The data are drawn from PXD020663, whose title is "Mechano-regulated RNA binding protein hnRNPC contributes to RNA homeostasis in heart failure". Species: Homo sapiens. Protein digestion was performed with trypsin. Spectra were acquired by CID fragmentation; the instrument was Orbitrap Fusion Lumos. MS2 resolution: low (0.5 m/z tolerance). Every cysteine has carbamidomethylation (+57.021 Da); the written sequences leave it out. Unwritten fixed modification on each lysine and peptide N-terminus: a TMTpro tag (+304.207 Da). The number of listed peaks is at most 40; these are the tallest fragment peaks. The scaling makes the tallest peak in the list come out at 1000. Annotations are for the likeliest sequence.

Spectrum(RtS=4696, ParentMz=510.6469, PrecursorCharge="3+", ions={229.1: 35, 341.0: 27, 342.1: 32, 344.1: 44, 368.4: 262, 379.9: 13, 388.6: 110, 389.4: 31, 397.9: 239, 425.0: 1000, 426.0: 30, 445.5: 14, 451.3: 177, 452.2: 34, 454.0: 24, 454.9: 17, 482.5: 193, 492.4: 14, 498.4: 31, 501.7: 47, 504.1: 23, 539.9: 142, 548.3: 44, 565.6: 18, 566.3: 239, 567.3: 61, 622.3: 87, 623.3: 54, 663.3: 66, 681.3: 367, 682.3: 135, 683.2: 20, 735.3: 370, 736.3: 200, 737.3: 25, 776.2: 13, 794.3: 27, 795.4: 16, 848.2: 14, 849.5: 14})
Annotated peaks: b5++ = 425.0, b4 = 735.3, y3 = 681.3, b4++ = 368.4, y4++ = 397.9, y2 = 566.3, b4 iso1 = 736.3, b6++ = 482.5, y1 = 451.3, b7++ = 539.9, y3 iso1 = 682.3, y4-H2O++ = 388.6, b3 = 622.3, y3-H2O = 663.3, y2 iso1 = 567.3, y2-H2O = 548.3, y1 iso1 = 452.2, y4 = 794.3, y4 iso1 = 795.4
Best hit: GLFIIDDK isolated at M+1
ID confidence: 0.85
Close rivals: YVVQIGDK, 0.10
Modified residues: only the fixed ones
Chemical formula: C59[13C]14H119N11[15N]4O19
Intensity explained: 87%
Stretches of unproven order: G1-F3